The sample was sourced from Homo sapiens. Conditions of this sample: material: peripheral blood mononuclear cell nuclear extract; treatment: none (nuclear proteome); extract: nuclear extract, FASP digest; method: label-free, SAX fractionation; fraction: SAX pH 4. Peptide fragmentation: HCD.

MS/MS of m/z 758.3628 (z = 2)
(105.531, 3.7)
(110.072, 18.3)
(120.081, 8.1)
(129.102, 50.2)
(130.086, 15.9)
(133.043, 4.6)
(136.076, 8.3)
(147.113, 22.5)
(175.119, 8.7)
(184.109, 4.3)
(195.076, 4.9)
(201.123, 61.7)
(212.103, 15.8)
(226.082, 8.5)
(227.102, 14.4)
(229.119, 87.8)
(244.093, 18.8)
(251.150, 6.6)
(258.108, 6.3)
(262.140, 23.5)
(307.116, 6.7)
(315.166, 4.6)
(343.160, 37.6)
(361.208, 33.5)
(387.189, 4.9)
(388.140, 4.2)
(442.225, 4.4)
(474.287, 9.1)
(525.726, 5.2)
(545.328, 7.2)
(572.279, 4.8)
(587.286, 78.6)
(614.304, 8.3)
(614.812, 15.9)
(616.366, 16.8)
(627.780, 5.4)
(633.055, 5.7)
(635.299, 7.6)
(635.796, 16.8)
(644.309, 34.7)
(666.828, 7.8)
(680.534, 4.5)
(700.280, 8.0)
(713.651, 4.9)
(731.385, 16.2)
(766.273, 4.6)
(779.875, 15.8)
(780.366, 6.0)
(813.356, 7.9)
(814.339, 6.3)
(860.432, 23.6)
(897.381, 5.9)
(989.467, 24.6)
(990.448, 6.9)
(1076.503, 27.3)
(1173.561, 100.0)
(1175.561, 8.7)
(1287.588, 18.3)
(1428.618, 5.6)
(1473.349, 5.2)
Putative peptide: VENPSEEDAAIVDK, 0.99
Modified residues: none
Elemental formula: C63H102N16O27
Calculated monoisotopic mass: 1514.7100 Da
Explained intensity: 76%
Bonds covered: 12 of 13
Observed mass: 1514.711 Da
Residues the ladder does not order: V1-E2
Peaks accounted for:
1173.561	y(11)
229.119	b(2)
587.286	y(11)(2+)
201.123	a(2)
129.102	y(1)-18
343.160	b(3)
644.309	y(12)(2+)
361.208	y(3)
1076.503	y(10)
989.467	y(9)
860.432	y(8)
262.140	y(2)
147.113	y(1)
244.093	EN internal
1287.588	y(12)
616.366	y(6)
635.796	y(12)-17(2+)
731.385	y(7)
130.086	y(1)-17
212.103	NP internal
474.287	y(4)
226.082	EN-18 internal
635.299	y(12)-18(2+)
545.328	y(5)
258.108	DAA internal
315.166	a(3)
184.109	NP-28 internal